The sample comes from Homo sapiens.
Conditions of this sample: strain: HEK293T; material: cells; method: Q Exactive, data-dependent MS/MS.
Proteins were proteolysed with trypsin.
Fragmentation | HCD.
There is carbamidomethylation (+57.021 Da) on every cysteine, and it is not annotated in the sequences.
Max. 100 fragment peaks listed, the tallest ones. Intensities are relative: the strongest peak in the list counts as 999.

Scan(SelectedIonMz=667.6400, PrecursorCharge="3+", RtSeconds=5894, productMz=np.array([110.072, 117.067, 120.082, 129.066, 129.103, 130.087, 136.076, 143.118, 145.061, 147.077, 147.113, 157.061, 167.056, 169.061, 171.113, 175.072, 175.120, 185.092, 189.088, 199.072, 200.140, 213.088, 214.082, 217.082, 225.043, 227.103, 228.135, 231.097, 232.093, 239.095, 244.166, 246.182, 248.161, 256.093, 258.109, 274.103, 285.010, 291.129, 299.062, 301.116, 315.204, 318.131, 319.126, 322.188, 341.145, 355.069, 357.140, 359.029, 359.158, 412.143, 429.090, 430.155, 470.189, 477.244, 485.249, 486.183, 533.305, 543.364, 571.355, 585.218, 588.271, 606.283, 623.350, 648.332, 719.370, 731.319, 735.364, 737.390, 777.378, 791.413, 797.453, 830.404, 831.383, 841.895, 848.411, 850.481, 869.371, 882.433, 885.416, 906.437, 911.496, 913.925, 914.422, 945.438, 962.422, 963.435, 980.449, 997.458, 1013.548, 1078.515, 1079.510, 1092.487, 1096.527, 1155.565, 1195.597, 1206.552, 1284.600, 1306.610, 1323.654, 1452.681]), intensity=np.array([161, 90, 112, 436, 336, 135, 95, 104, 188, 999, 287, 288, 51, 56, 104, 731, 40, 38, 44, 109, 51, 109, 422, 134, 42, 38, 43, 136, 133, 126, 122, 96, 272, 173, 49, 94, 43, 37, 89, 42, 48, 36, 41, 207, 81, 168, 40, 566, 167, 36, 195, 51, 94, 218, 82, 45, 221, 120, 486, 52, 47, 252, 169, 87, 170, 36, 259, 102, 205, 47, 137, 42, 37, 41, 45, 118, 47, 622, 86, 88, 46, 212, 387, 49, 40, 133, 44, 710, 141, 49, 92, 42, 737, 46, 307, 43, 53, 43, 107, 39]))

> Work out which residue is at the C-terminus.
Lysine [K].

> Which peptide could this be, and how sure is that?
SSGSETEQVVDFSDRETK (confidence 0.99)

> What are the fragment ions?
y1 at 147.113, y2 at 248.161, y4 at 533.305, y5 at 648.332, y6 at 735.364, y7 at 882.433, y8 at 997.458, y9 at 1096.527, y10 at 1195.597, y11 at 1323.654, y13 2+ at 777.378, y14 2+ at 841.895, y15 2+ at 885.416, y16 2+ at 913.925, b2 at 175.072, b3 at 232.093, b4 at 319.126, y1-H2O at 129.103, y1-NH3 at 130.087, y9-H2O at 1078.515, y9-NH3 at 1079.510, b2-H2O at 157.061, b3-H2O at 214.082, b4-H2O at 301.116, b5-H2O at 430.155, a2 at 147.077, a4 at 291.129, internal SG-CO at 117.067, internal SG at 145.061, internal SE-CO at 189.088, internal SE-H2O at 199.072, internal QV-CO at 200.140, internal ET-H2O at 213.088, internal SE at 217.082, internal QV at 228.135, internal ET at 231.097, internal GSE-H2O at 256.093, internal EQ at 258.109, internal GSE at 274.103, internal SET at 318.131, internal TEQ-H2O at 341.145, internal TEQ at 359.158, F immonium at 120.082, y16 2+ M+1 at 914.422

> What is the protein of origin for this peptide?
Histone acetyltransferase KAT7 (KAT7, O95251), residues 99 to 116.

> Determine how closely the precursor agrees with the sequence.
+0.6 ppm, based on a calculated m/z of 667.6396.

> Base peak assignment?
That peak, m/z 147.077, is a2: the first 2 residues (SS), charge 1+, minus CO.